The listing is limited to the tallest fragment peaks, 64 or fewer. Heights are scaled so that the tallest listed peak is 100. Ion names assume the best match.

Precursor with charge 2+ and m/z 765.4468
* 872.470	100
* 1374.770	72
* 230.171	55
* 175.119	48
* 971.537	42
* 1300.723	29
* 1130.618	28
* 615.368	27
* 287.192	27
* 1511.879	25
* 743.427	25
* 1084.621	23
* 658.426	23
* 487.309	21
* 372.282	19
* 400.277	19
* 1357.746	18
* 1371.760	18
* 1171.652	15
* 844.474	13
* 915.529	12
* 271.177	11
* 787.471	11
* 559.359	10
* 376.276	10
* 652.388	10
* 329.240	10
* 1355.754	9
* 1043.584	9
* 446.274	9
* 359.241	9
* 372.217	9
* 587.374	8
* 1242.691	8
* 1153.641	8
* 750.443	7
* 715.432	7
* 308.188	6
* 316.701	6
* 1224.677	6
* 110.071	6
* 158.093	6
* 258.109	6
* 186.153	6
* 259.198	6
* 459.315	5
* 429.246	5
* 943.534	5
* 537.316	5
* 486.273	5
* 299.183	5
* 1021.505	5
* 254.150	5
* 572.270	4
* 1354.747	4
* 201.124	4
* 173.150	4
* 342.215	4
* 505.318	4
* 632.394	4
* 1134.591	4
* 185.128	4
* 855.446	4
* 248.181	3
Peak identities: y1-NH3 (158.09); y1 (175.12); internal-AL (185.13); internal-LS (201.12); intact tag (230.17); internal-QE (258.11); a1 (259.20); y2-NH3 (271.18); b1 (287.19); y3-NH3 (342.22); y3 (359.24); a2 (372.28); b2 (400.28); y4-NH3 (429.25); y4 (446.27); a3 (459.32); b3 (487.31); y5 (559.36); a4 (587.37); b4 (615.37); y6 (658.43); a5 (715.43); b5 (743.43); y7 (787.47); a6 (844.47); b6-NH3 (855.45); b6 (872.47); y8 (915.53); b7 (971.54); y9 (1043.58); b8 (1084.62); y10 (1130.62); b9-H2O (1153.64); b9 (1171.65); b10-H2O (1224.68); b10 (1242.69)
Peptide: [+229.1629]-GLSQQEVISALR [99%]
Modifications: a TMT 6/10/11-plex tag on the N-terminus
Chemical formula: C63[13C]4H117N18[15N]O21
Calculated mass: 1528.8776 Da
Error: +0.9 ppm
Intensity explained: 68%
Bond coverage: 11 of 11
Protein match: Tyrosine-protein phosphatase non-receptor type 13 (PTPN13, A0A8C0MGR5)
Observed mass: 1528.879 Da
Order taken from the database: none

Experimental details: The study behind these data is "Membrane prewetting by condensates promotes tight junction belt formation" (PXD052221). The sample analysed here came from Canis lupus familiaris. The digestion used trypsin. Data acquired on Orbitrap Fusion Lumos.